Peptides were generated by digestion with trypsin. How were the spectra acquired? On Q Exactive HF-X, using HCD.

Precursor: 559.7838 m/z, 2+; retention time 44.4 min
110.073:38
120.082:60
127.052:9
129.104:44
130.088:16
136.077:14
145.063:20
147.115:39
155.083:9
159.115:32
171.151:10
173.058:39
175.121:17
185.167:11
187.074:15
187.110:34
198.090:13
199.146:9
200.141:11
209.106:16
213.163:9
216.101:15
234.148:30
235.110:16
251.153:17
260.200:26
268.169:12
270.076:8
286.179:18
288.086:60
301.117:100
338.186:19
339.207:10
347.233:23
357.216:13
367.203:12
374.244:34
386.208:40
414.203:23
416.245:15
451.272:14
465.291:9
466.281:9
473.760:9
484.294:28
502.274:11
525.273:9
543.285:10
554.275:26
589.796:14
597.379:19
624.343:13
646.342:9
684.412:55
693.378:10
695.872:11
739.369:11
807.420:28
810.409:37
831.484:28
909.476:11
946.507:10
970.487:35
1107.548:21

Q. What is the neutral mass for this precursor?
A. Computed: 1117.553 Da. Method: (m/z − 1.00728) × 2.

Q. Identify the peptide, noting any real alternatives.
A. DGDFSLHLSK (almost certain)

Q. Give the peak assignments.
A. 288.086 (b3), 120.082 (imm(F)), 684.412 (y6), 129.104 (y1-H2O), 173.058 (b2), 147.115 (y1), 110.073 (imm(H)), 234.148 (y2), 831.484 (y7), 484.294 (y4), 347.233 (y3), 145.063 (a2), 338.186 (internal SLH), 597.379 (y5), 130.088 (y1-NH3), 416.245 (y7++), 451.272 (internal SLHL), 502.274 (y9++), 946.507 (y8), 466.281 (y4-H2O), 473.760 (y8++), 270.076 (b3-H2O)

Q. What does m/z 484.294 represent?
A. The peak at m/z 484.294 is assigned to y4, which represents the last 4 residues (HLSK), charge 1+.

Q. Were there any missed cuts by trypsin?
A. No missed cleavages.

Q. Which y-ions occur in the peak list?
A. y1, y2, y3, y4, y5, y6, y7, y8 and y9.